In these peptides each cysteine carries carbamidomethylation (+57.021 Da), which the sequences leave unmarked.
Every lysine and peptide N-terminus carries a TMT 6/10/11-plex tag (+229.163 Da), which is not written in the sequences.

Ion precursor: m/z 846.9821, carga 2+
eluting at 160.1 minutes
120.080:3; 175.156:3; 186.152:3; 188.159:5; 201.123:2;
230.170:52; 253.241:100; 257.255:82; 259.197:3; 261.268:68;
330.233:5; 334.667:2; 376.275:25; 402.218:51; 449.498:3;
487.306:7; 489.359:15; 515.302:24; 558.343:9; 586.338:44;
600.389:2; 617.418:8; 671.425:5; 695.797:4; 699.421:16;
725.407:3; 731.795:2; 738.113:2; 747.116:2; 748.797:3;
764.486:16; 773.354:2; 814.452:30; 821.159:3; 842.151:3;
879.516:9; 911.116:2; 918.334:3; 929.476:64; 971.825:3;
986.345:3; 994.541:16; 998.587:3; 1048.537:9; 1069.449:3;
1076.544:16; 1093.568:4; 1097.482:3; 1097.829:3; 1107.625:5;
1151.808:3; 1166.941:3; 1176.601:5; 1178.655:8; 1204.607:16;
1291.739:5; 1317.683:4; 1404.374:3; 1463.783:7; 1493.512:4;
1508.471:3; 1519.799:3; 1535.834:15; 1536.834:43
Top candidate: GDIAIDDFQLK
Reliability: confident, 99%
Alternative assignments: none
Elemental formula: C71[13C]8H127N15[15N]2O23
Error: -0.2 ppm
Intensity explained: 52%
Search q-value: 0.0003
Protein match: Uncharacterized protein (MGAL_10B032120, A0A8B6CYA5)
Location: 511-521
Order taken from the database: G1-D2
Peak identities: b7+ = 929.476; whole tag = 230.170; b2+ = 402.218; b4+ = 586.338; b6+ = 814.452; y1+ = 376.275; b3+ = 515.302; b9+ = 1204.607; y4+ = 764.486; b8+ = 1076.544; y6+ = 994.541; b5+ = 699.421; y2+ = 489.359; y5+ = 879.516; a4+ = 558.343; y3+ = 617.418; y8+ = 1178.655; a3+ = 487.306; y9+ = 1291.739; a5+ = 671.425; a9+ = 1176.601; y7+ = 1107.625; b10+ = 1317.683; a1+ = 259.197; imm F = 120.080; y3-NH3+ = 600.389

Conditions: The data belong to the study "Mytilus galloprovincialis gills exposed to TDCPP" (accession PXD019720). Sample species: Mytilus galloprovincialis. Experimental condition: run type: fraction series; material: gills; mixed conditions: control, solvent control (acetone) and TDCPP 10 µg/L at 7 and 28 days; extract: high pH reversed-phase peptide fraction; fraction: fraction 4. Protein digestion was performed with trypsin. Mass spectrometer used: LTQ Orbitrap Elite.